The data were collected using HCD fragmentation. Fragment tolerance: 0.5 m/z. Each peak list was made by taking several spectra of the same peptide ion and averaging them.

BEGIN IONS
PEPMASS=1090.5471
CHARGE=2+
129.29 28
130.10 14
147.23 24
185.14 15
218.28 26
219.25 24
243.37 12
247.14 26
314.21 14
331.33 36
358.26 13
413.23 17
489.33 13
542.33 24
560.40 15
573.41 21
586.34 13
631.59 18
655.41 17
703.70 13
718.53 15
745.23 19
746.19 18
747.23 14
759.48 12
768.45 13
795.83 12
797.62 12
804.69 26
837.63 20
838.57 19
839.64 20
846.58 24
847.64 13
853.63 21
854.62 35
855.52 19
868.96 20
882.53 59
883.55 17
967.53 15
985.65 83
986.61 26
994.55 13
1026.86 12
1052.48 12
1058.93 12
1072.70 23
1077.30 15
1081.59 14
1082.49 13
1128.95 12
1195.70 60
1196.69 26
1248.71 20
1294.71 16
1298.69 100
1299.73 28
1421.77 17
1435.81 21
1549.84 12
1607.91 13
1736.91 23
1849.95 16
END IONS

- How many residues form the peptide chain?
  Number of residues: 20.

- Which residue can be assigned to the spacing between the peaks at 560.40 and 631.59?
  Gap 71.19: alanine (A), residue mass 71.04.

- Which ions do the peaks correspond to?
  y1 +K (147.23); y2 +A (218.28); y3 +L (331.33); y5 +EI (573.41); y7 +AD (759.48); y9 +PE (985.65); y12 +PTD (1298.69); y13 +H (1435.81); y13^2 (718.53); y14 +N (1549.84); y16^2 +AA (846.58); b2 +FV (247.14); b4 +IE (489.33); b5 +A (560.40); b6 +A (631.59); b8 +NH (882.53); b11 +PTD (1195.70); b13 +PE (1421.77); b15 +AD (1607.91); b15^2 (804.69); b16 +E (1736.91); b16^2 (868.96); b17 +I (1849.95); y1-H2O (129.29); y3-NH3 (314.21); y16-H2O^2 (837.63); a8 (854.62); y18^2 or y9-H2O (967.53); precursor-H2O^2 (1081.59); b8+i (883.55); y9+i (986.61); b11+i (1196.69); y12+i (1299.73)

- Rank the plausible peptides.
  FVIEAANHPTDPEADEILAK
Est. probability: 99%

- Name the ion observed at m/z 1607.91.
  The signal at m/z 1607.91 is annotated b15: the first 15 residues (FVIEAANHPTDPEAD), charge 1+.

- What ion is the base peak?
  m/z 1298.69 is identified as y12, representing the last 12 residues (PTDPEADEILAK), charge 1+.

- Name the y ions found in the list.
  y1, y2, y3, y5, y7, y9, y12, y13, y14 and y16.